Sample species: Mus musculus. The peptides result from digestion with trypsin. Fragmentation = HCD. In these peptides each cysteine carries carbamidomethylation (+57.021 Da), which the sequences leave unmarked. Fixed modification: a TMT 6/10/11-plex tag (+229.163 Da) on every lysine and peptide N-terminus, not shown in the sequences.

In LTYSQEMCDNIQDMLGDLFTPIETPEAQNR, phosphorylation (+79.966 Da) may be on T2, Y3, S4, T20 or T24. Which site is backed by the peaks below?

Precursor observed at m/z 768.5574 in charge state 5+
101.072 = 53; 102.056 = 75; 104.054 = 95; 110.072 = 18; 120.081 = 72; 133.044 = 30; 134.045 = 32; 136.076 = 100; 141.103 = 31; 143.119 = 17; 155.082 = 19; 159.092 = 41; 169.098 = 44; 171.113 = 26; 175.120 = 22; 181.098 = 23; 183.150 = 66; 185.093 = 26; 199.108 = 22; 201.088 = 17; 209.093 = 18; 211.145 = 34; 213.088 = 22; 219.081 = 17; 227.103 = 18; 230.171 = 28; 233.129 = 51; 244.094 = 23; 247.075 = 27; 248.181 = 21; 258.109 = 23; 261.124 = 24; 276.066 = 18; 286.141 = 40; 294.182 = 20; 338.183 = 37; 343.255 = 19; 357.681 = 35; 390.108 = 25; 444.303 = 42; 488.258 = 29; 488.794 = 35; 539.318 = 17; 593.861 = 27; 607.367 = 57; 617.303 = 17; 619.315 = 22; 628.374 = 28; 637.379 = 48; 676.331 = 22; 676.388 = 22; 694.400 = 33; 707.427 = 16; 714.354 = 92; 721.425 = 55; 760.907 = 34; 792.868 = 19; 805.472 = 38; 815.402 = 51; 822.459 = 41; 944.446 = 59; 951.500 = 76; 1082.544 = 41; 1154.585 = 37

The modification is placed on T20, which gives LTYSQEMCDNIQDMLGDLFT(ph)PIETPEAQNR. With the modification on T20 there is a fit to y7 at 815.402, y8 at 944.446 and y10 at 1154.585; with it on T24 there is not. The assignment to T20 agrees with b5 at 822.459, b6 at 951.500 and b7 at 1082.544, while the assignment to S4 does not. T20, not Y3, is consistent with b3 at 607.367, b5 at 822.459 and b6 at 951.500.

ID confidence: 0.99
Peak assignments: y1 = 175.120 | y4 = 488.258 | y5 = 617.303 | y6 = 714.354 | y6^2 = 357.681 | y7 = 815.402 | y8 = 944.446 | y10 = 1154.585 | b1 = 343.255 | b2 = 444.303 | b3 = 607.367 | b4 = 694.400 | b5 = 822.459 | b6 = 951.500 | b7 = 1082.544 | y11-H3PO4^2 = 619.315 | b4-H2O = 676.388 | internal LG-CO = 143.119 | internal LG = 171.113 | internal TP-H2O = 181.098 | internal PI-CO = 183.150 | internal TP = 199.108 | internal EA = 201.088 | internal PE-H2O = 209.093 | internal PI = 211.145 | internal DM-CO = 219.081 | internal PE = 227.103 | internal QD = 244.094 | internal DM = 247.075 | internal QE = 258.109 | internal CD = 276.066 | internal LGD = 286.141 | internal CDN = 390.108 | immonium Q = 101.072 | immonium E = 102.056 | immonium M = 104.054 | immonium F = 120.081 | immonium C(cam) = 133.044 | immonium Y = 136.076 | cleaved tag = 230.171